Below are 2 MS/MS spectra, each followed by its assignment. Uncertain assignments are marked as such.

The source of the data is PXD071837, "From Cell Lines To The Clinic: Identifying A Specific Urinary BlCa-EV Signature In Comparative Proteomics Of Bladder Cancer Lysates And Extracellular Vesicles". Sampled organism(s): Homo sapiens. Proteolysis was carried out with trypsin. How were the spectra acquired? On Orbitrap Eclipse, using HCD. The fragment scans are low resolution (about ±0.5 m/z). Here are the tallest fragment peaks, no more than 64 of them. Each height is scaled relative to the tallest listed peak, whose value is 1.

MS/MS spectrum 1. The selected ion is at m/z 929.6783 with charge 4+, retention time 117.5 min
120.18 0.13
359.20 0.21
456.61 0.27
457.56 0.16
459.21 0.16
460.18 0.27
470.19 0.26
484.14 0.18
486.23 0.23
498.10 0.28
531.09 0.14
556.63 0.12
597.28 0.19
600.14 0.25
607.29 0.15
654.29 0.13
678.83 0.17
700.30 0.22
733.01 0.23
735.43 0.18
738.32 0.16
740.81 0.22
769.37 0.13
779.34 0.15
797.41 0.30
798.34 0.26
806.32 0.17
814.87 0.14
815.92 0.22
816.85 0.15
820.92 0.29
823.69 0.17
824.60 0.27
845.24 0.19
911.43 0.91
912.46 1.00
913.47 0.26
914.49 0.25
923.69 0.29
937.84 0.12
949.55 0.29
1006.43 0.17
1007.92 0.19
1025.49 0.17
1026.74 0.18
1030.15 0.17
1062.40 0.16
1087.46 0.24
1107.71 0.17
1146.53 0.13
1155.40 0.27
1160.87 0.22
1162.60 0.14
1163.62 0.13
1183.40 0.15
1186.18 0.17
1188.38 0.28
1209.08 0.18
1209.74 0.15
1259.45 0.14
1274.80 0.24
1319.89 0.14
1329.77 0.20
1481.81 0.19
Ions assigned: imm(F) = 120.18, y3 = 359.20, a5 = 459.21, b6 = 600.14, y6 = 700.30, y13++ = 740.81, y7 = 797.41, y14++ = 820.92, y8 = 911.43, y17++ = 949.55, a10 or y9-NH3 = 1025.49, y19++ = 1087.46, y10 = 1155.40, y21++ = 1209.08, y22++ = 1274.80
Best hit: GVC(cam)GLIVPQEDMPFC(cam)DSGIC(cam)PDIIMNPHGFPSR [strong, 90%]
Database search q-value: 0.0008 | Organism: Homo sapiens | Measured neutral mass: 3714.684 Da

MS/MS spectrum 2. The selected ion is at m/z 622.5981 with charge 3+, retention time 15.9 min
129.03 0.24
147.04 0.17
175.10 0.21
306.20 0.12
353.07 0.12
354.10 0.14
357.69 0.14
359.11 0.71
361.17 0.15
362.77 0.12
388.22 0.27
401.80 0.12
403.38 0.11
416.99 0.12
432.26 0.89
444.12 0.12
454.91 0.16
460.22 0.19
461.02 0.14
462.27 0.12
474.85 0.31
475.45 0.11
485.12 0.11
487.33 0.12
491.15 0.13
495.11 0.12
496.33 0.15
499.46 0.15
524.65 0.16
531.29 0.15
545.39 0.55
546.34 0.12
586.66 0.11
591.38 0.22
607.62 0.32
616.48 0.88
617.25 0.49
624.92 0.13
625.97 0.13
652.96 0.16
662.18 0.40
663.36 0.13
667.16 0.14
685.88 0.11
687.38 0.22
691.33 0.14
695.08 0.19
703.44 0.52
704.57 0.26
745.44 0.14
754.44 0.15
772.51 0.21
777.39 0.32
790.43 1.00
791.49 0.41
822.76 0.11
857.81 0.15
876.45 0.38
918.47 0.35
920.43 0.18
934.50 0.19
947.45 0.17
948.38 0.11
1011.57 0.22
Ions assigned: y1 = 175.10, b4 = 432.26, y12++ = 460.22, y4 = 462.27, b12++ = 474.85, y12 = 918.47
Best hit: (ac)-M(ox)ANGGGGGGGSSGGGGGGGGSSLR [weak, 60%]
Measured neutral mass: 1864.772 Da